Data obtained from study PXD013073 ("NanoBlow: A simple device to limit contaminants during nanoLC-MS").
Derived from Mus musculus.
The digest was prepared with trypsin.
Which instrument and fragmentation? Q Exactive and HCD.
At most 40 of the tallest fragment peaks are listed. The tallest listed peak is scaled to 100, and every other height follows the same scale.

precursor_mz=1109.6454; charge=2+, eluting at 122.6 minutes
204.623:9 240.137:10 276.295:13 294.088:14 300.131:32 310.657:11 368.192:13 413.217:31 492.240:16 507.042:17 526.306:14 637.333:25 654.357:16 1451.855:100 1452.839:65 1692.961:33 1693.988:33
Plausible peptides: {"NGQLIQLPVAEIVVGDIAQIK": "90%"}
Modifications: none
Bond coverage: 5 of 20
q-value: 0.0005
Protein match: Plasma membrane calcium-transporting ATPase 4 (Atp2b4, Q6Q477)
Position in protein: 195-215
Protein's organism: Mus musculus
Measured neutral mass: 2217.276 Da
Residues whose order the peaks leave open: N1-Q3, P8-K21
Peak identities: [(1451.86, "y14"), (300.13, "b3"), (413.22, "b4"), (526.31, "b5"), (654.36, "b6"), (637.33, "b6-NH3")]